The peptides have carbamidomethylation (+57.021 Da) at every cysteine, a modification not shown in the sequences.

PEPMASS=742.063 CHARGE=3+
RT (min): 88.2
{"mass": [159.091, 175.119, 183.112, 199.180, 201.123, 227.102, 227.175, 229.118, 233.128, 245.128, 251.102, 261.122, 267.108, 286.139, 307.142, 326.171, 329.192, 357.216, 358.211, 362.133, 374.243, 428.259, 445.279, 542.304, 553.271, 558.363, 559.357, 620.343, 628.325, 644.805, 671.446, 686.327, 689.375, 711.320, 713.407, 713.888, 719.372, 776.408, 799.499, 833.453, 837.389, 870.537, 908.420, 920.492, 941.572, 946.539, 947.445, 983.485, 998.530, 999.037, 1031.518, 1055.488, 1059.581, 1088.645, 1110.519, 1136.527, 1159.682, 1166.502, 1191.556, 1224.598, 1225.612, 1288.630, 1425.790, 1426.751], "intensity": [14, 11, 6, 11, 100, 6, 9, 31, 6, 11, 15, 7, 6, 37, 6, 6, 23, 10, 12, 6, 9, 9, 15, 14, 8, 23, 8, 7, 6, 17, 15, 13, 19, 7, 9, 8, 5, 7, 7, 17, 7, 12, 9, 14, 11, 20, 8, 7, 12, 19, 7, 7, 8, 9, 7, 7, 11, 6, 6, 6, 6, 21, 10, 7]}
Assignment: DIGVWEVHEAFAAQILANLK
Estimated probability: 0.99
Modified residues: none | Formula: C103H158N26O29 | Calculated mass: 2223.1688 Da | Cleavages seen: 13 of 19 | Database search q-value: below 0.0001 | Protein match: acetyl-CoA C-acyltransferase (100115579, A0A7M7GBC1)
Matched peaks: {"a2": 201.12, "b3": 286.14, "b2": 229.12, "y5": 558.36, "y18²⁺ iso1": 999.04, "y4": 445.28, "y6": 671.45, "y16²⁺": 920.49, "immonium W": 159.09, "y8": 870.54, "y18²⁺": 998.53, "y9": 941.57, "y11": 1159.68, "internal IL-CO": 199.18, "y3-NH3": 357.22, "y13": 1425.79, "y10": 1088.65, "y3": 374.24, "y13²⁺": 713.41, "internal IL": 227.18, "b5-H2O": 553.27, "y7": 799.50, "b10": 1136.53, "internal HE": 267.11}

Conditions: The sample under study is from Nasonia vitripennis. Enzymatic digestion was performed using trypsin. The instrument used was Q Exactive HF.